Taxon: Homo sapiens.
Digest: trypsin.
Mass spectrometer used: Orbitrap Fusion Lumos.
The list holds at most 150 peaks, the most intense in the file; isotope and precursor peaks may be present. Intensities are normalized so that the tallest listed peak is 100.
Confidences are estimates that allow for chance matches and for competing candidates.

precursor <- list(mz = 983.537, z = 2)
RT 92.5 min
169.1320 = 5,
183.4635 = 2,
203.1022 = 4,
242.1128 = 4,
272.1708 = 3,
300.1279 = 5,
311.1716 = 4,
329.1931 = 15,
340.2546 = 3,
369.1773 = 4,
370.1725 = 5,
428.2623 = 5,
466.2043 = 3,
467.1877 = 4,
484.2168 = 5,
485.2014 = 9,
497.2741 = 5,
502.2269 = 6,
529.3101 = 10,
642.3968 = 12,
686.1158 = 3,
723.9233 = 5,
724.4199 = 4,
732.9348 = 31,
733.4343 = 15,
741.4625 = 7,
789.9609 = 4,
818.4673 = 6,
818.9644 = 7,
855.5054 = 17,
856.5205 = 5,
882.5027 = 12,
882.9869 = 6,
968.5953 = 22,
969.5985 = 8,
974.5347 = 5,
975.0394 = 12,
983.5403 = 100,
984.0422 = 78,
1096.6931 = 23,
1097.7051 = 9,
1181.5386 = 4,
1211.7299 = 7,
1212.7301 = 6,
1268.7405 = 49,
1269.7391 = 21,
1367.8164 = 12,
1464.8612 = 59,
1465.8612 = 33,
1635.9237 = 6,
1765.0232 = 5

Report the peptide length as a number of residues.
A total of 20 residues.

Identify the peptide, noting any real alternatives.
{"TTGAGNPVGDKLNVITVGPR": 0.99}

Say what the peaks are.
m/z 203.1022: b2
m/z 242.1128: b3-H2O
m/z 272.1708: y2
m/z 311.1716: int NPV
m/z 329.1931: y3
m/z 369.1773: int PVGD
m/z 370.1725: b5-H2O
m/z 428.2623: y4
m/z 484.2168: b6-H2O
m/z 485.2014: b6-NH3
m/z 497.2741: int PVGDK
m/z 502.2269: b6
m/z 529.3101: y5
m/z 642.3968: y6
m/z 723.9233: y14-H2O++
m/z 724.4199: y14-H2O++ isotope
m/z 732.9348: y14++
m/z 733.4343: y14++ isotope
m/z 741.4625: y7
m/z 789.9609: y15++
m/z 818.4673: y16++
m/z 818.9644: y16++ isotope
m/z 855.5054: y8
m/z 882.5027: y18++
m/z 968.5953: y9
m/z 969.5985: y9 isotope
m/z 974.5347: prec-H2O++
m/z 975.0394: prec-NH3++
m/z 983.5403: prec++
m/z 984.0422: prec++ isotope
m/z 1096.6931: y10
m/z 1097.7051: y10 isotope
m/z 1211.7299: y11
m/z 1212.7301: y11 isotope
m/z 1268.7405: y12
m/z 1269.7391: y12 isotope
m/z 1367.8164: y13
m/z 1464.8612: y14
m/z 1465.8612: y14 isotope
m/z 1635.9237: y16

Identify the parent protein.
Catalase (CAT, P04040), residues 28 to 47.

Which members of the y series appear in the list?
y2, y3, y4, y5, y6, y7, y8, y9, y10, y11, y12, y13, y14, y15, y16 and y18.

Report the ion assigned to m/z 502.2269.
For m/z 502.2269, the assignment is b6: the first 6 residues (TTGAGN), charge 1+.

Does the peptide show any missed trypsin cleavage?
Cleavage was missed after K11, for a total of 1.